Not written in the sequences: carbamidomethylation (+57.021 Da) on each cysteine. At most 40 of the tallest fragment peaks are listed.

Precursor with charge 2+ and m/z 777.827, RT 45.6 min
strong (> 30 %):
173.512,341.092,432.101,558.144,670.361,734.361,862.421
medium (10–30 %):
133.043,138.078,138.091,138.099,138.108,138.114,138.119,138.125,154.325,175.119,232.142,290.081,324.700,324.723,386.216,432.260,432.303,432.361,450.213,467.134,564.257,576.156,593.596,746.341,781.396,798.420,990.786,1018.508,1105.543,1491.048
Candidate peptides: {"ECCSGVQGLNGM[+15.9949]AR": 0.99}
Modifications: oxidation on M12
Calculated monoisotopic mass: 1553.6385 Da
Intensity explained: 48%
Cleavages seen: 8 of 13
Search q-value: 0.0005
Organism: Triticum aestivum
Order not shown by the fragments: E1-C2, G5-V6, G8-L9, G11-A13
What each peak is: imm(C(cam)) at 133.043; y1 at 175.119; b2 at 290.081; y4-CH4SO at 386.216; b3-H2O at 432.101; y4 at 450.213; y5 at 564.257; b5-H2O at 576.156; y7-CH4SO at 670.361; y7 at 734.361; y8-CH4SO at 798.420; y8 at 862.421; y10 at 1018.508; y11 at 1105.543

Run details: The sample was sourced from Triticum aestivum. Leaf TCA/acetone protein extraction, reduction, MMTS alkylation, trypsin digestion, C18 stage-tip cleanup, iTRAQ labelling, LC-MS/MS on Orbitrap Fusion. The sample: material: leaf. Proteins were cut into peptides with trypsin. Run on Orbitrap Fusion.